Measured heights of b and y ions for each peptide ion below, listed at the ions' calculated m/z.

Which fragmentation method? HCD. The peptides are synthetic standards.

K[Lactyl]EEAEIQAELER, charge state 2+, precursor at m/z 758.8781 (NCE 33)
175.119 64 y1
304.162 8 y2
330.166 48 b2
417.246 14 y3
459.209 41 b3
486.238 4 b8(2+)
530.246 11 b4
546.288 8 y4
617.325 25 y5
659.288 8 b5
745.384 44 y6
772.372 4 b6
858.468 52 y7
900.431 25 b7
987.511 51 y8
1058.548 67 y9
1187.590 100 y10
1316.633 30 y11

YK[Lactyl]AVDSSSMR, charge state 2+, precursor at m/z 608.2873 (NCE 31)
175.119 9 y1
306.159 1 y2
364.187 39 b2
393.191 2 y3
435.224 22 b3
455.711 1 b8(2+)
480.223 3 y4
521.232 1 b9(2+)
526.756 5 y9(2+)
534.292 3 b4
567.255 23 y5
649.319 1 b5
682.282 28 y6
781.351 33 y7
823.383 1 b7
852.388 100 y8
1052.504 8 y9

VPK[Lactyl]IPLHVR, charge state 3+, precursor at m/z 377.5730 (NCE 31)
175.119 15 y1
197.128 5 b2
206.127 20 y3(2+)
262.669 1 y4(2+)
274.187 25 y2
311.195 17 y5(2+)
367.737 5 y6(2+)
397.245 3 b3
411.246 85 y3
429.266 1 b7(2+)
467.795 7 y7(2+)
510.329 6 b4
516.322 72 y8(2+)
524.330 5 y4
607.381 1 b5
621.383 100 y5
720.465 1 b6
734.467 26 y6
857.524 1 b7
934.583 8 y7

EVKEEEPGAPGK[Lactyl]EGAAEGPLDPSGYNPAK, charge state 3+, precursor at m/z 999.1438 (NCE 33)
147.113 8 y1
229.118 8 b2
315.203 24 y3
429.246 14 y4
744.341 10 b6
833.415 100 y8
948.442 23 y9
969.452 28 b9
1158.579 13 y11
1215.600 35 y12
1344.643 11 y13